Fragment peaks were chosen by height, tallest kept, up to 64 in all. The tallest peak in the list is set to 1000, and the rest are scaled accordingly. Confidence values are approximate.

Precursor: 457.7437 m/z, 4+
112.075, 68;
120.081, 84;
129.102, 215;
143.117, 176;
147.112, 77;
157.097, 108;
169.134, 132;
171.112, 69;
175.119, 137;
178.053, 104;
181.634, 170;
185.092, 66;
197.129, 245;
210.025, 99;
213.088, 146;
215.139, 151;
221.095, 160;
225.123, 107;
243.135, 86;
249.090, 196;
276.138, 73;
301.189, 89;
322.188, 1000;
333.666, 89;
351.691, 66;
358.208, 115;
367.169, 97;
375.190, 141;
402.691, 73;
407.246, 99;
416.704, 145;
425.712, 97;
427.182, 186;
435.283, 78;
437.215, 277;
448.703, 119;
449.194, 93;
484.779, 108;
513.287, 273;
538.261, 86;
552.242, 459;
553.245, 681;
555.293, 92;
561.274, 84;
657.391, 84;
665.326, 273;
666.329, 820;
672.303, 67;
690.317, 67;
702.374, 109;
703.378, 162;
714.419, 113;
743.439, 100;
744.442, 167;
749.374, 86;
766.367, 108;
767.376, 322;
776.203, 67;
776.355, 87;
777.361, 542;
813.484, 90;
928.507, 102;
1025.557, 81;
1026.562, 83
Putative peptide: IEGEM[Oxidation]KVPDVD[Carbamidomethyl]IKGPK
Conf.: 0.25
Alternatives: IEGEM[Oxidation]KVPDVDIK[Carbamidomethyl]GPK - 0.10
What each peak is (best match):
- y1-H2O, 129.10
- y1, 147.11
- a2, 215.14
- b2-H2O, 225.12
- b2, 243.14
- y3, 301.19
- y7^2+, 407.25
- y9^2+, 513.29
- y6, 714.42
- y7, 813.48
- y8, 928.51
- y9, 1025.56
- y9 isotope, 1026.56

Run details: Source species: Mus musculus. Recorded for this sample: material: keratinocytes; genotype: Cre-inducible TurboID-MAP3K1 transgenic. Digestion was done with trypsin. The mass spectrometer used was Orbitrap Eclipse, with HCD as the fragmentation method.